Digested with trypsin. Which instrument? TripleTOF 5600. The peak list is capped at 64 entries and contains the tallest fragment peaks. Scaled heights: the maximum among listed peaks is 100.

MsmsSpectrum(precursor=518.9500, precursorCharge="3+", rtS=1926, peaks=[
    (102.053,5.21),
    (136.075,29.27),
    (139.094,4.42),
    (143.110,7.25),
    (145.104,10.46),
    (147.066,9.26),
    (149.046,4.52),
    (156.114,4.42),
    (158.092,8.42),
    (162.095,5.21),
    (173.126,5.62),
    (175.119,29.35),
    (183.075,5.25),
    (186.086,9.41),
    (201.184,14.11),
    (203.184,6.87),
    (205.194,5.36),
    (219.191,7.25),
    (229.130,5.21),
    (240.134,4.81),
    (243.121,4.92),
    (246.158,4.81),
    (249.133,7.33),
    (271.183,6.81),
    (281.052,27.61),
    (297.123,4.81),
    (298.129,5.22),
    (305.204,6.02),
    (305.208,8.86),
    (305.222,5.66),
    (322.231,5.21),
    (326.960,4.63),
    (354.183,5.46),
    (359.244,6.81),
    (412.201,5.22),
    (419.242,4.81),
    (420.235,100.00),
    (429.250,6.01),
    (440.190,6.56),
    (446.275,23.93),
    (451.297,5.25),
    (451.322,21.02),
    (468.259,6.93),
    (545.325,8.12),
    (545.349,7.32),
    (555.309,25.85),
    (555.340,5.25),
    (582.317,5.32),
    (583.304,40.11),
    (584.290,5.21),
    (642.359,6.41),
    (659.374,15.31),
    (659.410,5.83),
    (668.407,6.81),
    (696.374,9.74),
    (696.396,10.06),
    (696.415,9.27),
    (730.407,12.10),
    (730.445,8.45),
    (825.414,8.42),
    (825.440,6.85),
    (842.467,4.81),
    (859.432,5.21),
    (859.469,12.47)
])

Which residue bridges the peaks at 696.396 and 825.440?
It works out to 129.044, which fits glutamate (E) (residue mass 129.043).

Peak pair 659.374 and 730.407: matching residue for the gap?
gap=71.033; residue=alanine (A); residue mass=71.037

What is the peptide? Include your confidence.
[+304.2054]-DYLEANVSAIR (confidence 0.99)

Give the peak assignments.
- immonium Y, 136.075
- y1-NH3+, 158.092
- y1+, 175.119
- y2-NH3+, 271.183
- y3+, 359.244
- b1+, 420.235
- y4-NH3+, 429.250
- y4+, 446.275
- y5+, 545.349
- a2+, 555.309
- b2+, 583.304
- y6-NH3+, 642.359
- y6+, 659.374
- a3+, 668.407
- b3+, 696.396
- y7+, 730.407
- b4+, 825.440
- y8+, 859.469

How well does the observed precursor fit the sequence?
Expected m/z 518.9525; deviation -4.8 ppm.

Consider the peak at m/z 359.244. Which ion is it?
The identity of the m/z 359.244 peak is y3+: the last 3 residues (AIR), charge 1+.

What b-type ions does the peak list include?
b1, b2, b3 and b4.

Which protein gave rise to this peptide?
SH3 domain-containing protein (CASS4, A0ABI7WN42), residues 475 to 485.